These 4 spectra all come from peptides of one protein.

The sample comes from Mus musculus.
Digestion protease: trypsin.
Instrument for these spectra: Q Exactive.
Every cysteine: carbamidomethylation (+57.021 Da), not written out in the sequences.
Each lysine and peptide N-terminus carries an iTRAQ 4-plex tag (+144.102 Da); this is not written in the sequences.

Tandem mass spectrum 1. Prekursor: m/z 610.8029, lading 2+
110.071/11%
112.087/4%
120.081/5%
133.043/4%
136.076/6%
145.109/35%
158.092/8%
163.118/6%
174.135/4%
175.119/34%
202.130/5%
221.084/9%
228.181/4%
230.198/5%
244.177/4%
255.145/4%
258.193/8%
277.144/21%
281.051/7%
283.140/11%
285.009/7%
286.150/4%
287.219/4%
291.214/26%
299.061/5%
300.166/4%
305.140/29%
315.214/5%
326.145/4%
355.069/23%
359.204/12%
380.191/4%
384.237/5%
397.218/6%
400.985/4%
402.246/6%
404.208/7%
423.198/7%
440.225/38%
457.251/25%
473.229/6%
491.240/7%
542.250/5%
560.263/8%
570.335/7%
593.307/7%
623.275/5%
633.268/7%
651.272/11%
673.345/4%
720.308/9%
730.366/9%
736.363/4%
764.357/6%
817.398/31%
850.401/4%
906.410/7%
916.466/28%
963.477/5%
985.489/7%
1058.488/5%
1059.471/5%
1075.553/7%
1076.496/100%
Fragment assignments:
175.12,y1 +R
457.25,y4 +PGQ
570.34,y5 +L
730.37,y6 +C
817.40,y7 +S
916.47,y8 +V
305.14,b1 +C
404.21,b2 +V
491.24,b3 +S
651.27,b4 +C
764.36,b5 +L
158.09,y1-NH3
286.15,y2-NH3
440.23,y4-NH3
473.23,b3-H2O
277.14,a1
623.28,a4
736.36,a5
283.14,int(PGQ)
112.09,imm R-NH3
133.04,imm C(cam)
145.11,tag ion
Assignment: CVSCLPGQR
Confidence in the match: 99%

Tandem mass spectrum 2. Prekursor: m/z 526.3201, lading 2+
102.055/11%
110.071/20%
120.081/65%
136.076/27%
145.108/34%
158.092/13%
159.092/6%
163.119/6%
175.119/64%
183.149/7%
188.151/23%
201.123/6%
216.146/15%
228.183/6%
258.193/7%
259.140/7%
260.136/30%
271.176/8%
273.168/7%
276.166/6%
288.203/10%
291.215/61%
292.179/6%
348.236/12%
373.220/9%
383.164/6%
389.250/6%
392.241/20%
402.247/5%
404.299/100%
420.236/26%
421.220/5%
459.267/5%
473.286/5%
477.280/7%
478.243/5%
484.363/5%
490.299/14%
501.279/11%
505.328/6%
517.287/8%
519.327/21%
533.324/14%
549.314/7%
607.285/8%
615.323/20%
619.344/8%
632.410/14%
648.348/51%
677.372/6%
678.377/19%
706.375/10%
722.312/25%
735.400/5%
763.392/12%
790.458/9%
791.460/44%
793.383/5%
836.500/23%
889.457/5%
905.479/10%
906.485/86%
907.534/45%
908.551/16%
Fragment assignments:
291.22,y1 +K
404.30,y2 +L
519.33,y3 +D
632.41,y4 +L
836.50,y6 +GF
216.15,b1 +A
273.17,b2 +G
420.24,b3 +F
533.32,b4 +L
648.35,b5 +D
188.15,a1
392.24,a3
505.33,a4
120.08,imm F
145.11,tag ion
Assignment: AGFLDLK
Confidence in the match: 99%

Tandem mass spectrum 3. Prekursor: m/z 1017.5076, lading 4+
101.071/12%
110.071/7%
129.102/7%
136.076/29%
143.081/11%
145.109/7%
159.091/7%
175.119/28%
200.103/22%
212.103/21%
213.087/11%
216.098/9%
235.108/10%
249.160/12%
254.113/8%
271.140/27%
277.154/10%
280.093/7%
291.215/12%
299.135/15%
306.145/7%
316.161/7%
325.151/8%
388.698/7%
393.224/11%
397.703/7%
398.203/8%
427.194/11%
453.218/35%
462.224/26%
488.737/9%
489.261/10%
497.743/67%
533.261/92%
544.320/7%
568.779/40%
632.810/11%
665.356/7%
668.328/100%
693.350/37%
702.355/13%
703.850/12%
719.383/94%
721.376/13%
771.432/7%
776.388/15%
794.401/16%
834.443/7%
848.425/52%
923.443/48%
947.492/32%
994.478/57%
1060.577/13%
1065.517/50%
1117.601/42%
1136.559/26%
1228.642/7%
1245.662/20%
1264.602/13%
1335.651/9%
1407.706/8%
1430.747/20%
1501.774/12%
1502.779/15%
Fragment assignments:
175.12,y1 +R
393.22,y3 +FA
719.38,y6 +PTQ
848.43,y7 +E
947.49,y8 +V
1060.58,y9 +L
1117.60,y10 +G
1245.66,y11 +Q
1430.75,y13 +GQ
1501.77,y14 +A
489.26,b3 +ALC
693.35,b5 +GF
794.40,b6 +T
923.44,b7 +E
994.48,b8 +A
1065.52,b9 +A
1136.56,b10 +A
1264.60,b11 +Q
1335.65,b12 +A
702.36,y6-NH3
1228.64,y11-NH3
776.39,b6-H2O
665.36,a5
143.08,int(AA)
200.10,int(AQ)
212.10,int(PN)
213.09,int(DP)
216.10,int(SQ)
235.11,int(AY)
249.16,int(YL-CO)
271.14,int(AAQ)
277.15,int(YL)
299.14,int(PNS)
306.15,int(GFT)
427.19,int(PNSQ)
101.07,imm Q
136.08,imm Y
145.11,tag ion
1502.78,y14 isotope
Assignment: ALCGFTEAAAQAAYLVGVSDPNSQAGQQGLVEPTQFAR
Confidence in the match: 99%

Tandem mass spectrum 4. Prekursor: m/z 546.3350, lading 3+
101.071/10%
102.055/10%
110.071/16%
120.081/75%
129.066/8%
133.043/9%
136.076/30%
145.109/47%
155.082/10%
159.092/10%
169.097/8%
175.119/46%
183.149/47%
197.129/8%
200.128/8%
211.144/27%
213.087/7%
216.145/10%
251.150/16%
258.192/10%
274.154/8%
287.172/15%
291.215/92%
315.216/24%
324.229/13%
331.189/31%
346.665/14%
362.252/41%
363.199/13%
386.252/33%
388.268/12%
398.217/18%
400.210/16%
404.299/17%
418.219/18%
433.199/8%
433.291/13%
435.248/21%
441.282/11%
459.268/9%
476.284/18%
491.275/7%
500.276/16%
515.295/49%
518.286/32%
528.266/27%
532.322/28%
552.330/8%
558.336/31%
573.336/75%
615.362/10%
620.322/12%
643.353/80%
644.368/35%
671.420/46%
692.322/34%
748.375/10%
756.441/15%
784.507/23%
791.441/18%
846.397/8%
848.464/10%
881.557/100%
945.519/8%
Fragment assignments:
175.12,y1 +R
459.27,y4 +QGV
558.34,y5 +V
671.42,y6 +L
784.51,y7 +L
881.56,y8 +P
441.28,y8^2+
216.15,b1 +A
315.22,b2 +V
386.25,b3 +A
515.30,b4 +E
643.35,b5 +Q
756.44,b6 +I
615.36,a5
324.23,int(IPL)
101.07,imm Q
102.06,imm E
145.11,tag ion
Assignment: AVAEQIPLLVQGVR
Confidence in the match: 99%

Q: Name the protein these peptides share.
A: Talin-1 (Tln1, P26039).